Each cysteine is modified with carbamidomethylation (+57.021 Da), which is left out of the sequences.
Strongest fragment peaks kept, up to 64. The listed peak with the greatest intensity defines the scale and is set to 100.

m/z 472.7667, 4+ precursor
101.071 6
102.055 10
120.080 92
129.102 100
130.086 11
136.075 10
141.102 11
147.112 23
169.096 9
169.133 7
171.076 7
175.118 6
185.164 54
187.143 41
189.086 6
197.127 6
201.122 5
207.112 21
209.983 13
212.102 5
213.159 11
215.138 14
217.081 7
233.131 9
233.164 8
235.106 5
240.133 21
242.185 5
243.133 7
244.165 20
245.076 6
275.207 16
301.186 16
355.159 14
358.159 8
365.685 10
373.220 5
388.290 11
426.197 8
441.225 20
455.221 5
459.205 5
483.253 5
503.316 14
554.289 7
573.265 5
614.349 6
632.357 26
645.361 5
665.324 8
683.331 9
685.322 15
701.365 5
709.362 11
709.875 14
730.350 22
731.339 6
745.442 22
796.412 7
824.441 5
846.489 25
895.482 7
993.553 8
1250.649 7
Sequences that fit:
1) VIEKPAGEAFTLEDIKK | high
Elemental formula: C86H142N20O27
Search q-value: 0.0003
Observed mass: 1887.038 Da
Interpreted peaks: 102.055 = immonium E, 120.080 = immonium F, 129.102 = y1-H2O+, 130.086 = y1-NH3+, 147.112 = y1+, 185.164 = a2+, 213.159 = b2+, 275.207 = y2+, 355.159 = int PAGE, 358.159 = int LED, 373.220 = y6++, 388.290 = y3+, 426.197 = int PAGEA, 459.205 = int TLED, 503.316 = y4+, 573.265 = int PAGEAF, 614.349 = y5-H2O+, 632.357 = y5+, 701.365 = y13-NH3++, 709.875 = y13++, 745.442 = y6+, 824.441 = b8+, 846.489 = y7+, 895.482 = b9+, 993.553 = y8+, 1250.649 = y11+

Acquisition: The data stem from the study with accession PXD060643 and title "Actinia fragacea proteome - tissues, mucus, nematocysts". The biological material was derived from Actinia fragacea. Digestion: trypsin. The data come from Q Exactive HF.